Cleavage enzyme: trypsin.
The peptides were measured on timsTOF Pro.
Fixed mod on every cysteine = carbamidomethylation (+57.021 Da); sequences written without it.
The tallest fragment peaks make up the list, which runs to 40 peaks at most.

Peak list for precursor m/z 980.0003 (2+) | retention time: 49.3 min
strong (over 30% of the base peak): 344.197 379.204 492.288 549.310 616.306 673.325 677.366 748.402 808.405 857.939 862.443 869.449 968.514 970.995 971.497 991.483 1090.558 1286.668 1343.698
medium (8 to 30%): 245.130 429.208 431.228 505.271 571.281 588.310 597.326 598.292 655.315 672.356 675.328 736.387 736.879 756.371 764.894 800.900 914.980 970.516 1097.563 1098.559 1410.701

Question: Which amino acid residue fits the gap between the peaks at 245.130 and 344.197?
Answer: The difference is 99.067, which corresponds to valine (V), residue mass 99.068.

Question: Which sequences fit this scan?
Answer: MLVSGQGPVVENAQGLGFR - near certain

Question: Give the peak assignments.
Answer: 245.130 is b2, 344.197 is b3, 379.204 is y3, 431.228 is b4, 492.288 is y4, 549.310 is y5, 588.310 is a6, 598.292 is b6-H2O, 616.306 is b6, 655.315 is b7-H2O, 672.356 is y13^2, 673.325 is b7, 677.366 is y6, 736.387 is y14^2, 748.402 is y7, 756.371 is y15-NH3^2, 764.894 is y15^2, 808.405 is y16^2, 857.939 is y17^2, 862.443 is y8, 869.449 is b9, 968.514 is b10, 970.995 is p-H2O^2, 971.497 is p-NH3^2, 991.483 is y9, 1090.558 is y10, 1097.563 is b11, 1098.559 is b11 M+1, 1286.668 is y12, 1343.698 is y13, 1410.701 is b14

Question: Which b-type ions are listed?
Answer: b2, b3, b4, b6, b7, b9, b10, b11 and b14.

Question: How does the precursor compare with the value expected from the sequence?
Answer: The theoretical m/z is 980.0095, which gives an error of -9.4 ppm.